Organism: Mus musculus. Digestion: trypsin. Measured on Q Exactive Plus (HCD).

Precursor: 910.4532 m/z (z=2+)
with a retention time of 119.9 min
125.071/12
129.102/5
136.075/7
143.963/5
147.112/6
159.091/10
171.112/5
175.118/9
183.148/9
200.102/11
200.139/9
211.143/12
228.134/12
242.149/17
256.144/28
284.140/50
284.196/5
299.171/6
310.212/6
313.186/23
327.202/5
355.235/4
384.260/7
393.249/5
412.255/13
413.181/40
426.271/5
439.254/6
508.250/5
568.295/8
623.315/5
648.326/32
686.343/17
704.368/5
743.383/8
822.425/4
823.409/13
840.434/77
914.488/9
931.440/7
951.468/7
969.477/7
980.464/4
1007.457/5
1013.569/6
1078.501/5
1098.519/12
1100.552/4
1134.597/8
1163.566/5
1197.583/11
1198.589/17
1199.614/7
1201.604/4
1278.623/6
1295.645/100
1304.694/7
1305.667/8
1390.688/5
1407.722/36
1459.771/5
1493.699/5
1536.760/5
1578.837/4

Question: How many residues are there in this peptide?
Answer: Length: 15 residues.

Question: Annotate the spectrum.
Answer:
147.11,y1 +K
743.38,y6
840.43,y7 +P
969.48,y8 +E
1098.52,y9 +E
1197.58,y10 +V
1407.72,y12 +PL
704.37,y12++
1536.76,y13 +E
284.14,b2 +PW
413.18,b3 +E
623.32,b5 +PL
980.46,b8 +VEE
129.10,y1-H2O
823.41,y7-NH3
951.47,y8-H2O
1390.69,y12-NH3
256.14,a2
183.15,int PL-CO
211.14,int PL
310.21,int PLV
439.25,int EPLV
508.25,int PPANQ
568.30,int PLVEE
159.09,Imm-W

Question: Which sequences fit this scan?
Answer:
1. PWEPLVEEPPANQWK, probability 0.99

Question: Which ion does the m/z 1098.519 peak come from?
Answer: The peak at m/z 1098.519 is the ion y9, which here means the last 9 residues (EEPPANQWK), charge 1+.

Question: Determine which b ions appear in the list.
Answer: b2, b3, b5 and b8.

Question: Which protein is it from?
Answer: NADH dehydrogenase [ubiquinone] 1 alpha subcomplex subunit 5 (Ndufa5, Q9CPP6), residues 99 to 113.

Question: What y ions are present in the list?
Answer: y1, y6, y7, y8, y9, y10, y12 and y13.